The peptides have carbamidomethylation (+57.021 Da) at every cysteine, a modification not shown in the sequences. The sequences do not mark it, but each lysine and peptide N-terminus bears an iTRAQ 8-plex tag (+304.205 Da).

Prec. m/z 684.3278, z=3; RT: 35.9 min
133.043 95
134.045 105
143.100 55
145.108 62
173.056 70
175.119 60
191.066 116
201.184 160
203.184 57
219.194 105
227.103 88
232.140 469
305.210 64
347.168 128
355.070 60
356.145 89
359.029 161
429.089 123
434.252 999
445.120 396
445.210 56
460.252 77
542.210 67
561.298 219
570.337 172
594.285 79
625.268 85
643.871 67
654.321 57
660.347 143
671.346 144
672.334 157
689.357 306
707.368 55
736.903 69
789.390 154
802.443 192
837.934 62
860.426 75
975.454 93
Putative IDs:
  EPEEADNCIQTLDGR, 99%
Formula: C76[13C]7H135N24[15N]O33S
Monoisotopic mass: 2049.9580 Da
Error: +1.7 ppm
Bond coverage: 12 of 14
Protein match: 17S U2 SnRNP complex component HTATSF1 (Htatsf1, A6KSQ2)
Position in protein: 321-335
Order taken from the database: P2-E3, N7-C8
Peak identities: 133.043 (imm. C(cam)), 173.056 (int. DG), 175.119 (y1), 227.103 (int. PE), 232.140 (y2), 305.210 (intact tag), 347.168 (y3), 356.145 (int. PEE), 434.252 (b1), 460.252 (y4), 542.210 (int. PEEAD), 561.298 (y5), 660.347 (b3), 671.346 (y6-H2O), 672.334 (y6-NH3), 689.357 (y6), 789.390 (b4), 802.443 (y7), 860.426 (b5), 975.454 (b6)

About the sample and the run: Sample organism: Rattus rattus. Sample details: material: INS-1E insulinoma cells; strain: INS-1E. The enzyme used for digestion was trypsin. Acquisition: HCD on LTQ Orbitrap Velos.